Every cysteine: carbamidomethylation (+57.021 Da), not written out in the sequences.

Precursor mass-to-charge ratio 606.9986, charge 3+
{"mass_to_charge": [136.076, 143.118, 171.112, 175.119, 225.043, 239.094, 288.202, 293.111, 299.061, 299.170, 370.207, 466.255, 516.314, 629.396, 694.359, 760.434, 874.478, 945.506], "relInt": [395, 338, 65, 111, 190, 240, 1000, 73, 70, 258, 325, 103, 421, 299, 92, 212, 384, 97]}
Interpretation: AVQAVYELANMIIDLR - 99%
Calculated monoisotopic mass: 1817.9710 Da; Backbone bonds with an ion: 9 of 15; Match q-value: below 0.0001; Protein: ATP-dependent DNA helicase (pcrA, A0AAX1K3J8); Species: Streptococcus mutans; Observed mass: 1817.974 Da; Stretches of unproven order: A1-V2, V5-A9, I13-D14
Peaks accounted for: y(1) +R = 175.12, y(2) +L = 288.20, y(4) +ID = 516.31, y(5) +I = 629.40, y(6) +M = 760.43, b(2) +AV = 171.11, b(3) +Q = 299.17, b(4) +A = 370.21, b(9) = 945.51, a(2) = 143.12, internal-YE = 293.11, Y immonium = 136.08

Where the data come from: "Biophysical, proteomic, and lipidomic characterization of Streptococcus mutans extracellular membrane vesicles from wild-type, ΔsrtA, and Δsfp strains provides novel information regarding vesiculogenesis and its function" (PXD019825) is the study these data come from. The sample material stems from Streptococcus mutans serotype C. The digest was prepared with trypsin. The instrument used was Q Exactive HF.